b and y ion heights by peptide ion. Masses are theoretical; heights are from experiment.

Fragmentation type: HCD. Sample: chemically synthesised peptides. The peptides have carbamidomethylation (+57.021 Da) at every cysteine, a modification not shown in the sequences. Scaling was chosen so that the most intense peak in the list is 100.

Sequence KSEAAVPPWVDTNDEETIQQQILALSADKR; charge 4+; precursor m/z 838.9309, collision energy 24
175.119 [2](y1) 303.214 [6](y2) 342.190 [13](b7++) 345.177 [1](b3) 390.716 [9](b8++) 416.214 [2](b4) 483.756 [6](b9++) 487.251 [6](b5) 533.290 [6](b10++) 576.310 [4](y5)
586.320 [100](b6) 590.803 [2](b11++) 621.862 [2](y11++) 641.327 [5](b12++) 683.372 [7](b7) 685.891 [6](y12++) 689.394 [2](y6) 698.349 [2](b13++) 725.041 [3](y19+++) 742.433 [5](y13++)
760.431 [3](y7) 763.384 [2](y20+++) 780.425 [1](b8) 792.957 [14](y14++) 796.406 [5](y21+++) 857.478 [15](y15++) 873.515 [7](y8) 890.784 [3](y23+++) 922.000 [17](y16++) 923.135 [58](y24+++)
966.504 [29](b9) 979.513 [22](y17++) 986.599 [2](y9) 1036.535 [19](y18++) 1065.573 [9](b10) 1087.058 [11](y19++) 1144.572 [36](y20++) 1180.600 [4](b11) 1194.106 [12](y21++) 1281.647 [1](b12)
1287.146 [2](y22++) 1335.672 [3](y23++) 1370.775 [1](y12)

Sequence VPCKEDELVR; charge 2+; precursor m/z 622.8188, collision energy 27
175.119 [4](y1) 197.128 [4](b2) 357.159 [3](b3) 387.271 [2](y3) 485.254 [1](b4) 516.314 [4](y4) 524.758 [14](y8++) 573.285 [100](y9++) 631.341 [3](y5) 729.324 [2](b6)
760.384 [8](y6) 888.479 [8](y7) 971.450 [1](b8) 1048.509 [11](y8) 1070.519 [1](b9) 1145.562 [2](y9)

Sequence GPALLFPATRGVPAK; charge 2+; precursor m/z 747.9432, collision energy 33
147.113 [7](y1) 155.081 [11](b2) 218.150 [4](y2) 226.119 [36](b3) 315.203 [22](y3) 339.203 [24](b4) 448.769 [4](y9++) 452.287 [14](b5) 522.303 [3](y10++) 578.846 [2](y11++)
599.355 [8](b6) 635.388 [3](y12++) 799.478 [4](y8) 896.531 [100](y9) 1043.600 [66](y10) 1156.684 [33](y11) 1180.684 [11](b12) 1269.768 [4](y12) 1340.805 [4](y13)

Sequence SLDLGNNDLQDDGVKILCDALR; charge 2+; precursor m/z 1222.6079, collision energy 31
175.119 [34](y1) 201.123 [10](b2) 288.203 [10](y2) 316.150 [32](b3) 359.240 [52](y3) 474.267 [13](y4) 486.256 [8](b5) 634.298 [42](y5) 747.382 [76](y6) 808.427 [19](y14++)
829.369 [15](b8) 860.466 [49](y7) 922.962 [16](y16++) 979.984 [19](y17++) 988.561 [38](y8) 1008.494 [56](y18++) 1065.036 [100](y19++) 1070.511 [10](b10) 1122.550 [49](y20++) 1144.651 [77](y10)
1185.538 [21](b11) 1259.678 [55](y11) 1374.705 [54](y12) 1502.763 [37](y13) 1615.847 [40](y14) 1697.834 [12](b16) 1730.874 [9](y15) 1810.918 [10](b17) 1844.917 [9](y16)

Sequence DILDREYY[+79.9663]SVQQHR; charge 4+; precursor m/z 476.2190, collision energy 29
175.119 [15](y1) 229.118 [18](b2) 284.651 [10](y4++) 312.178 [16](y2) 334.185 [4](y5++) 377.701 [5](y6++) 440.236 [33](y3) 482.549 [9](y10+++) 499.216 [4](y7++) 520.891 [23](y11+++)
558.586 [100](y12+++) 568.295 [57](y4) 667.363 [9](y5) 723.320 [5](y10++) 754.395 [10](y6) 780.833 [7](y11++)

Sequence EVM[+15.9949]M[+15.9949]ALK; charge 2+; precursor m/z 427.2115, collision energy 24
147.113 [100](y1) 229.118 [10](b2) 260.197 [47](y2) 313.156 [74](y5++) 331.234 [41](y3) 362.690 [14](y6++) 376.154 [2](b3) 478.269 [76](y4) 594.226 [3](b5) 625.305 [93](y5)
707.310 [3](b6) 724.373 [2](y6)